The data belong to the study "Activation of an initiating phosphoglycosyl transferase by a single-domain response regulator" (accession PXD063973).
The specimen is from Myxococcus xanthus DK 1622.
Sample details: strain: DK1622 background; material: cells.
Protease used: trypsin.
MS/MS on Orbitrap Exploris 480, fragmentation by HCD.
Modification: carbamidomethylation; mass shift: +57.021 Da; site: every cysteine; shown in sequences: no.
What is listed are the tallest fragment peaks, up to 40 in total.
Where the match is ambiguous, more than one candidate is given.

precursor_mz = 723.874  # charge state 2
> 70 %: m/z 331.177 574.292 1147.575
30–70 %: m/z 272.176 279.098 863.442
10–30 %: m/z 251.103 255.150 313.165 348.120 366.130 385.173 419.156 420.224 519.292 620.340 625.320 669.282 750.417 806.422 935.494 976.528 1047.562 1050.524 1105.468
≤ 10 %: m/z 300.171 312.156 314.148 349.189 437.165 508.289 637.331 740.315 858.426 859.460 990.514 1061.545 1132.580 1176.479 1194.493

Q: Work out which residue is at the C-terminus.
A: The residue is arginine (R).

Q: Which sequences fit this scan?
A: WLPDGQLEYLGR - near certain

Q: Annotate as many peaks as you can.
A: 272.176 a2, 300.171 b2, 508.289 y4, 574.292 y10^2, 637.331 y5, 750.417 y6, 935.494 y8, 1050.524 y9, 1147.575 y10

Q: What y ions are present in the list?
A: y4, y5, y6, y8, y9 and y10.

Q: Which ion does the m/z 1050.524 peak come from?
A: That peak, m/z 1050.524, is y9: the last 9 residues (DGQLEYLGR), charge 1+.

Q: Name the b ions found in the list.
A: b2.

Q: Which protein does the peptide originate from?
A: Non-ribosomal peptide synthase MxaA (MXAN_4525, Q1D3T0), residues 913 to 924.